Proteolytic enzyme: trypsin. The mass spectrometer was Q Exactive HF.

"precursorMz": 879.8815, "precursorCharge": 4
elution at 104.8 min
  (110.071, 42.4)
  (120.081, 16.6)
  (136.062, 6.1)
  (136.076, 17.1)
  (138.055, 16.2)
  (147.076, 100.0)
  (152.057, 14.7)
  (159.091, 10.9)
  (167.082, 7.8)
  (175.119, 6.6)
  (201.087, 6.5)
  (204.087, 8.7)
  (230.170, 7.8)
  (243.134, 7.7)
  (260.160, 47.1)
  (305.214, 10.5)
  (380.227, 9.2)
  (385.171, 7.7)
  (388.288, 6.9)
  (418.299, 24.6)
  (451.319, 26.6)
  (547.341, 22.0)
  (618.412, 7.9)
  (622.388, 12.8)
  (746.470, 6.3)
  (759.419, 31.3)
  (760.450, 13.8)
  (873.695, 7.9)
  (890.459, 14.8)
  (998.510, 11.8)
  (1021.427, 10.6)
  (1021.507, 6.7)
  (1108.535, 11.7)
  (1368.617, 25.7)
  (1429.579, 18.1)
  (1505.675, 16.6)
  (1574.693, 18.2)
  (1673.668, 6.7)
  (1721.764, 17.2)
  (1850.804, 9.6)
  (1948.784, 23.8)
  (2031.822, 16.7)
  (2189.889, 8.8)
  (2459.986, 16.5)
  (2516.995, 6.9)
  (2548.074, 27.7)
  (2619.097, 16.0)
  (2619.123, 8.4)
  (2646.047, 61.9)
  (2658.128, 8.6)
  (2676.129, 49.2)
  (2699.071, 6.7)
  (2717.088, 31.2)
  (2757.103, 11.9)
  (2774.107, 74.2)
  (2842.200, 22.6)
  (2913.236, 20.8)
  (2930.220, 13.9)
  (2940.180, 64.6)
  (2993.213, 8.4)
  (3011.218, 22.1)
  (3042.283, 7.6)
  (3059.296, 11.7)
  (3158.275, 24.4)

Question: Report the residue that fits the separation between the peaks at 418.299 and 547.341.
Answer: Between the peaks lies a gap of 129.042, matching glutamate (E), for which the residue mass is 129.043.

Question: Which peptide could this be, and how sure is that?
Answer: (+304.21)-IEPDMMSMEHS(+79.97)FETASHDGEAGPSAEVLQ (0.90)

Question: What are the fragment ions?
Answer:
147.076  y1
2774.107  b22
2940.180  b24-H2O
2646.047  b20
2676.129  b22-H3PO4
260.160  y2
110.071  H immonium
759.419  b4
2717.088  b21
2548.074  b20-H3PO4
1368.617  b9
418.299  b1
3158.275  b26
1948.784  b13
3011.218  b25-H2O
547.341  b2
1574.693  b11-H3PO4
1721.764  b12-H3PO4
2031.822  b14-H2O
1505.675  b10
120.081  F immonium
2459.986  b18
890.459  b5
1108.535  b7
305.214  tag ion
1850.804  b13-H3PO4
2189.889  b16-H2O
2619.123  b21-H3PO4
385.171  internal PSAE
243.134  y2-NH3
2516.995  b19
2699.071  b21-H2O
1021.507  b6
201.087  internal EA

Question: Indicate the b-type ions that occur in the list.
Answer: b1, b2, b4, b5, b6, b7, b9, b10, b13, b18, b19, b20, b21, b22 and b26.